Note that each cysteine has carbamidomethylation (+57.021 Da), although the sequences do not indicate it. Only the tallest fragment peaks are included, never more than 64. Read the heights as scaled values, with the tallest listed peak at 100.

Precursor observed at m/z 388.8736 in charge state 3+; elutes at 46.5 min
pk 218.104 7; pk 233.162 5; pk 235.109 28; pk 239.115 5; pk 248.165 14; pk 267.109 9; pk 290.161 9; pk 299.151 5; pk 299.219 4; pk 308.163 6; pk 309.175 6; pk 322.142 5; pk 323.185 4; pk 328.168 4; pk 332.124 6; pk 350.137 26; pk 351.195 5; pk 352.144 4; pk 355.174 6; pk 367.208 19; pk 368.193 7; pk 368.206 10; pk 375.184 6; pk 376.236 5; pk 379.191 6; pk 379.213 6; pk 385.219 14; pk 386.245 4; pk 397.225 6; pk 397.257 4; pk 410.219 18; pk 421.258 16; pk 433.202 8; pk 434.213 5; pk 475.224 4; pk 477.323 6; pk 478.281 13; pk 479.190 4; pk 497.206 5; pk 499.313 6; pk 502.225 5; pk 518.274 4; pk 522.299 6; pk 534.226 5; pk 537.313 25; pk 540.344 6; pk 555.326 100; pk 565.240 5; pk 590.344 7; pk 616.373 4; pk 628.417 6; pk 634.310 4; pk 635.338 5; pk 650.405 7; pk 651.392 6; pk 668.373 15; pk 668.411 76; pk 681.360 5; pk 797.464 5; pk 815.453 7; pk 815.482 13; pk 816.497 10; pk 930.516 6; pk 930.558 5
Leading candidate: FSDFLGLHTK
ID confidence: near certain
Mods: none | Calculated mass: 1163.5975 Da | Mass error: +1.3 ppm | Explained intensity: 58% | Cleavages seen: 6 of 9 | Residues whose order the peaks leave open: F1-S2, G6-L7, T9-K10
Fragment ions: [(555.326, "y5"), (668.411, "y6"), (235.109, "b2"), (350.137, "b3"), (537.313, "y5-H2O"), (367.208, "y3-H2O"), (421.258, "LGLH internal"), (248.165, "y2"), (385.219, "y3"), (815.482, "y7"), (368.193, "y3-NH3"), (650.405, "y6-H2O"), (930.516, "y8"), (651.392, "y6-NH3"), (332.124, "b3-H2O"), (797.464, "y7-H2O"), (322.142, "a3"), (239.115, "HT internal"), (497.206, "b4"), (479.190, "b4-H2O")]

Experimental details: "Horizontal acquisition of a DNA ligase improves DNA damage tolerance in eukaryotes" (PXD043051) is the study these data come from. The sample originates from Adineta vaga. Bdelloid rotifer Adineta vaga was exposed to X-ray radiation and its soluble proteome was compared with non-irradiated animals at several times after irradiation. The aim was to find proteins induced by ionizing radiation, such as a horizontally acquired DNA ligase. Protein digestion was performed with trypsin. What were the spectra measured on? timsTOF Pro.